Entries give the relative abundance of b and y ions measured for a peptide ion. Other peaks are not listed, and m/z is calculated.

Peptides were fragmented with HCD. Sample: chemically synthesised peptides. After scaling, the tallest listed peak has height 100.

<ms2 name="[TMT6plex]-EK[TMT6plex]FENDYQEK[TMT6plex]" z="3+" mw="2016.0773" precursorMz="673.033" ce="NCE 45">
<Mz>611.3294 376.2757 505.3183 359.2128 796.4402 633.3769 1221.6516 496.7945 358.7390 553.8160 716.4707 911.4672 1025.5101 692.8611 1106.6246 1154.5527 432.2732 1301.6211 756.8904 829.9431 1384.7148</Mz>
<abundance>100 66 50 42 29 26 24 21 15 15 12 9 9 7 7 7 5 5 4 2 2</abundance>
<annotation>"b6++" "y1" "y2" "b1" "y4" "y3" "b6" "b4++" "b2++" "b5++" "b2" "y5" "y6" "b7++" "b5" "y7" "b3++" "y8" "b8++" "y9++" "b7"</annotation>
</ms2>

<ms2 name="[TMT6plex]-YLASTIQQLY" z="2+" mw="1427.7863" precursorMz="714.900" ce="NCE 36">
<Mz>765.4344 878.5185 1006.5771 664.3867 577.3547 506.3176 182.0812 393.2336 295.1652 1134.6356</Mz>
<abundance>100 41 31 29 27 16 12 12 7 7</abundance>
<annotation>"b5" "b6" "b7" "b4" "b3" "b2" "y1" "b1" "y2" "b8"</annotation>
</ms2>

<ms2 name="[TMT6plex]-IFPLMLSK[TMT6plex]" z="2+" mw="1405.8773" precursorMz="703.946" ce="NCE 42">
<Mz>343.2543 490.3227 463.3078 917.5692 376.2757 576.3918 707.4323 1064.6376 700.4595 831.5000 820.5164 587.3754 944.5840 459.2882 1031.6161</Mz>
<abundance>100 47 39 31 24 23 21 12 11 9 7 4 3 1 1</abundance>
<annotation>"b1" "b2" "y2" "y6" "y1" "y3" "y4" "y7" "b4" "b5" "y5" "b3" "b6" "y6++" "b7"</annotation>
</ms2>